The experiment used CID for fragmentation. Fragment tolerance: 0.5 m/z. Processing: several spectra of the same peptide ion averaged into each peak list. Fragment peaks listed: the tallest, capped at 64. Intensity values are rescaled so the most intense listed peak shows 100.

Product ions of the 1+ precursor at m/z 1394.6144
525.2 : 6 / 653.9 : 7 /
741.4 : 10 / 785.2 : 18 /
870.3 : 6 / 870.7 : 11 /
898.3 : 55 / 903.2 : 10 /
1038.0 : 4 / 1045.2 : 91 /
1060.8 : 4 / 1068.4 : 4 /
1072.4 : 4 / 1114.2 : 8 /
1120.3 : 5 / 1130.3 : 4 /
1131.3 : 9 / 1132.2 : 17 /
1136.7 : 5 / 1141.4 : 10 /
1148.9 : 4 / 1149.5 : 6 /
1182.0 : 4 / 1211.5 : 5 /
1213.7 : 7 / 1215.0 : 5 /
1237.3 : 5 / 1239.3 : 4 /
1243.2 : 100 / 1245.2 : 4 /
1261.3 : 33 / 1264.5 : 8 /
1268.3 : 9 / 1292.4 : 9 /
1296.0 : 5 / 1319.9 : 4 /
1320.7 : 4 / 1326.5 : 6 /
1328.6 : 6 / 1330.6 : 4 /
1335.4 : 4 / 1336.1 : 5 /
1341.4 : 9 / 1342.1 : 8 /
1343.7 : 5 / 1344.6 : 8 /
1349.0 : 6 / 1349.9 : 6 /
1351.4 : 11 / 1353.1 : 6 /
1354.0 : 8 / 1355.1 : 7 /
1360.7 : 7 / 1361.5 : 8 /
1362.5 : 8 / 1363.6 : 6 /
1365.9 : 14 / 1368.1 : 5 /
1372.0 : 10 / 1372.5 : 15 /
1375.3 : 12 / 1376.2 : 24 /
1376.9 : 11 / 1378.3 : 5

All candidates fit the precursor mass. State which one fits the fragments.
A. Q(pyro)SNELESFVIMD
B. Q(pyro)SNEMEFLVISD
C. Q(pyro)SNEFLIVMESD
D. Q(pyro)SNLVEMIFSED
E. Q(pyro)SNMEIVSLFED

D
The b and y ions that match come to 2 for A, 1 for B, 2 for C, 9 for D and 3 for E.

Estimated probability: 98%
Assignments: b7 (785.2) | b8 (898.3) | b9 (1045.2) | b10 (1132.2) | b11 (1261.3) | b10-H2O (1114.2) | b11-H2O (1243.2)